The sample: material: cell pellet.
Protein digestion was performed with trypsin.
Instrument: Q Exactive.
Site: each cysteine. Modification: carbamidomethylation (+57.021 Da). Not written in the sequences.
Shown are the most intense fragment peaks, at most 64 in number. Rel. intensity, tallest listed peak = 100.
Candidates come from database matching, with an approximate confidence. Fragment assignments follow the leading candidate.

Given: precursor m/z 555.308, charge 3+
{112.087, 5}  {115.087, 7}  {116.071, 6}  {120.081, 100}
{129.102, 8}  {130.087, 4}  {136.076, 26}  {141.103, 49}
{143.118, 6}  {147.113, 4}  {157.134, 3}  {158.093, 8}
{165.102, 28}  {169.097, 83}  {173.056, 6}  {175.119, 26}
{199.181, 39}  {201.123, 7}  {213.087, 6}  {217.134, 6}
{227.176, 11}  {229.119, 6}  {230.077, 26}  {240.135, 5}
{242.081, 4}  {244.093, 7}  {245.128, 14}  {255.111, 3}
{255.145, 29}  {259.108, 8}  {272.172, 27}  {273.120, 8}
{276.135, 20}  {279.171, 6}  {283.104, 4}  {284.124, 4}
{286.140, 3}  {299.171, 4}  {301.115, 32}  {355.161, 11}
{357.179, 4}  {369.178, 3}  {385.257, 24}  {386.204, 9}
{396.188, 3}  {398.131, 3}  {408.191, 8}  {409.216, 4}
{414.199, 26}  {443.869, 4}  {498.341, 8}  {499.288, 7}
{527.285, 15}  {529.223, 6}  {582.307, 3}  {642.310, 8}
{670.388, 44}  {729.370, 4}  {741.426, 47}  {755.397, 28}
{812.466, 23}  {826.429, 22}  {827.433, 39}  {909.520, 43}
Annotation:
175.12  y1
272.17  y2
385.26  y3
498.34  y4
670.39  y6
741.43  y7
812.47  y8
909.52  y9
227.18  b2
527.29  b6
755.40  b8
158.09  y1-NH3
255.15  y2-NH3
199.18  a2
499.29  a6
230.08  internal-N[+0.9840]GG
240.14  internal-PAA
244.09  internal-ADG
284.12  internal-DPA
286.14  internal-LN[+0.9840]G
299.17  internal-GGAI
301.12  internal-N[+0.9840]GGA
355.16  internal-DPAA
357.18  internal-GAID
112.09  imm R-NH3
Assignment: ILN[+0.9840]GGAIDPAADGLLPR
Posterior probability: 95%
PTMs: deamidation on N3
Formula: C73H122N20O24
Calculated monoisotopic mass: 1662.8941 Da
Share of listed intensity explained: 46%
Protein match: Glycine/betaine/sarcosine/D-proline reductase family selenoprotein B (HMPREF9195_00486, A0AA87TFR0)
Residues whose order the peaks leave open: N3-A6, I7-D8, D12-G13